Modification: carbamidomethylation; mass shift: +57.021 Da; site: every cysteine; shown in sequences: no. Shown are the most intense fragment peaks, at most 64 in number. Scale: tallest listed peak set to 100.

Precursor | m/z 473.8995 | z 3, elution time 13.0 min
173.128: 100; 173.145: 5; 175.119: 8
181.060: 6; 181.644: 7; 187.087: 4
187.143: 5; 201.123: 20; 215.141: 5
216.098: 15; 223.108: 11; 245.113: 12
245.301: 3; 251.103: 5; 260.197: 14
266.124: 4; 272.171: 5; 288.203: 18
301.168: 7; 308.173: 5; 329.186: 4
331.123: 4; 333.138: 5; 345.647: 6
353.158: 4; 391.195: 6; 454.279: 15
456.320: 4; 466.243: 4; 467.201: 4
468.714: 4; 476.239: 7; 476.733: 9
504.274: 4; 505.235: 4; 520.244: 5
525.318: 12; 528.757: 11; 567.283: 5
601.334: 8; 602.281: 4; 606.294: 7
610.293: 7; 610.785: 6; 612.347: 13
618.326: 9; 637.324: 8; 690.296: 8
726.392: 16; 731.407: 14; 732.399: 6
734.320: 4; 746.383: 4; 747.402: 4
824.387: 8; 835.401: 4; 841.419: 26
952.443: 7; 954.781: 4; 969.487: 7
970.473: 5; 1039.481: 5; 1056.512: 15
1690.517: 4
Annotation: a2+ 173.128, b2+ 201.123, int SQ 216.098, int YS-CO 223.108, int YS 251.103, y2+ 260.197, int AGH 266.124, int GHI 308.173, int SAGH 353.158, y4+ 454.279, y9-H2O++ 476.239, y9-NH3++ 476.733, y10-NH3++ 520.244, y5+ 525.318, y10++ 528.757, y11++ 610.293, y6+ 612.347, y7+ 726.392, y8-NH3+ 824.387, y8+ 841.419, y9-NH3+ 952.443, y9+ 969.487, y10-NH3+ 1039.481, y10+ 1056.512
Peptide call: SIYSQDNSAGHIK - 99%
Chemical formula: C60H94N18O22
Matched intensity: 59%
Bonds covered: 9 of 12
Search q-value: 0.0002
Source protein: Manganese resistance protein MNR2 (MNR2, P35724)
Residues: 444-456
Termini: one end was not made by the enzyme
Order taken from the database: S1-I2, G10-H11, I12-K13

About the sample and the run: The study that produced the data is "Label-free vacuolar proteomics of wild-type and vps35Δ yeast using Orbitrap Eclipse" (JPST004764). Species sampled: Saccharomyces cerevisiae. Conditions of this sample: strain: BY4741; material: isolated vacuoles; genotype: wild type; time: stationary phase. Proteins were cut into peptides with trypsin. Note that the data were acquired on Orbitrap Eclipse with HCD fragmentation.